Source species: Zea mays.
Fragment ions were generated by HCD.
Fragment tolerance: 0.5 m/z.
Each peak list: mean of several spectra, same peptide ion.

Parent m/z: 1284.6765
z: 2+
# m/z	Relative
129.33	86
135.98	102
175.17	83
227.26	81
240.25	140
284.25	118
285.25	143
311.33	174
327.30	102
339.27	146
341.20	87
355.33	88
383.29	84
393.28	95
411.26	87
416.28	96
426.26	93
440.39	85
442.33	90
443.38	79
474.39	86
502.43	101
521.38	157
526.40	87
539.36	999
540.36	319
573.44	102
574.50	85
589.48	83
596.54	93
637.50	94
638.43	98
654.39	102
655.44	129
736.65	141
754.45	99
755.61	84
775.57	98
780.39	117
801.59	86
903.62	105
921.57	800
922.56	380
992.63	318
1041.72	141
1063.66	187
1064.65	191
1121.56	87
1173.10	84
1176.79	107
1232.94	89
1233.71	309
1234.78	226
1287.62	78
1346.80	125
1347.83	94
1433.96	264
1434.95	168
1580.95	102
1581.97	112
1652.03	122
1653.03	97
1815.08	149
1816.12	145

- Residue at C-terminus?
  Lysine, written K.

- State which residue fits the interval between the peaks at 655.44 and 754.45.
  The residue matching the gap of 99.01 is valine (V), residue mass 99.07.

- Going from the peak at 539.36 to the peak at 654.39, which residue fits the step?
  They sit 115.03 apart, and that matches aspartate (D) (residue mass 115.03).

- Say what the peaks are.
  284.25 -> y2 +HK | 355.33 -> y3 +A | 442.33 -> y4 +S | 539.36 -> y5 +P | 654.39 -> y6 +D | 921.57 -> y9 +PGI | 992.63 -> y10 +A | 1063.66 -> y11 +A | 1176.79 -> y12 +L | 1233.71 -> y13 +G | 1346.80 -> y14 +L | 1433.96 -> y15 +S | 1580.95 -> y16 +F | 1652.03 -> y17 +A | 1815.08 -> y18 +Y | 416.28 -> b5 | 655.44 -> b8 +PAA | 754.45 -> b9 +V | 521.38 -> y5-H2O | 903.62 -> y9-H2O | 311.33 -> b4-H2O | 637.50 -> b8-H2O | 638.43 -> b8-NH3 | 540.36 -> y5 iso1 | 922.56 -> y9 iso1 | 1234.78 -> y13 iso1 | 1347.83 -> y14 iso1 | 1434.95 -> y15 iso1 | 1581.97 -> y16 iso1 | 1653.03 -> y17 iso1 | 1816.12 -> y18 iso1

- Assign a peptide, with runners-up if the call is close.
  GSALSPAAVYAFSLGLAAPGIDPSAHK 0.99

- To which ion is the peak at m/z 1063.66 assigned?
  For m/z 1063.66, the assignment is y11: the last 11 residues (AAPGIDPSAHK), charge 1+.